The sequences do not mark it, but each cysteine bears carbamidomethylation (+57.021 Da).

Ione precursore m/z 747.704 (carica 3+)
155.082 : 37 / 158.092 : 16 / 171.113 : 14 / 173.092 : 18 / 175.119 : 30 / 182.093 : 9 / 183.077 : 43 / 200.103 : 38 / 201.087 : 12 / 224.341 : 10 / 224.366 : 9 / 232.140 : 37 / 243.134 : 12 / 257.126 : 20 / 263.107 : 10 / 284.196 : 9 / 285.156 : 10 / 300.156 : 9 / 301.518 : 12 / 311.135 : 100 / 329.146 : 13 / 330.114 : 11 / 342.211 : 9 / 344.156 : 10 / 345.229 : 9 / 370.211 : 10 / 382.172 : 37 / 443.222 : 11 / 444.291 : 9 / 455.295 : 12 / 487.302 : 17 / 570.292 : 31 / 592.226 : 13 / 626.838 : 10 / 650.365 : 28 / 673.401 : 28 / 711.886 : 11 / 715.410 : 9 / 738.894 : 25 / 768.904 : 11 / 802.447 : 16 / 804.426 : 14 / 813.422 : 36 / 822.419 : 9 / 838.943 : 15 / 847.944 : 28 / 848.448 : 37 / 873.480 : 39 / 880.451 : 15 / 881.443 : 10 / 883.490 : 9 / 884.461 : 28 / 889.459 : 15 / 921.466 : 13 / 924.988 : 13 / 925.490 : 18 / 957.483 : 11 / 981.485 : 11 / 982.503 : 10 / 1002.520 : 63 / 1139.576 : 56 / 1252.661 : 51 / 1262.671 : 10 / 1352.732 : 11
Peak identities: 175.119 is y1 +R | 232.140 is y2 +G | 345.229 is y3 +L | 444.291 is y4 +V | 673.401 is y6 +TQ | 802.447 is y7 +E | 873.480 is y8 +A | 1002.520 is y9 +E | 1139.576 is y10 +H | 570.292 is y10 2+ | 1252.661 is y11 +L | 626.838 is y11 2+ | 711.886 is y13 2+ +AV | 768.904 is y14 2+ +N | 804.426 is y15 2+ +A | 847.944 is y16 2+ +S | 201.087 is b2 +EA | 329.146 is b3 +Q | 158.092 is y1-NH3 | 838.943 is y16-H2O 2+ | 183.077 is b2-H2O | 311.135 is b3-H2O | 173.092 is a2 | 171.113 is internal-AV | 200.103 is internal-AQ | 257.126 is internal-ANA | 284.196 is internal-AVL | 285.156 is internal-NAV | 344.156 is internal-SANA | 848.448 is y16 2+ isotope
Proposed sequence: EAQSMSANAVLHEAETQVLGR
How sure: 99%
Also possible: nothing close
Chemical formula: C92H153N29O34S
Intensity explained: 61%
Bonds covered: 16 of 20
Observed mass: 2240.090 Da
Order not shown by the fragments: E1-A2, S4-M5, A9-V10, T16-Q17

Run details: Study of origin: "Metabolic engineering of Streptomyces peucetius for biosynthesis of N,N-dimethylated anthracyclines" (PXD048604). Sampled organism(s): Streptomyces peucetius subsp. caesius. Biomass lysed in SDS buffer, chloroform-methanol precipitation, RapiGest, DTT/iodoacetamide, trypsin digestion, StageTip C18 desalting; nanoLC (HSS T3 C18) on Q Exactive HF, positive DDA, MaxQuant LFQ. The protein sample was treated with trypsin for digestion. Peptides were fragmented with HCD and the spectra were recorded on Q Exactive HF.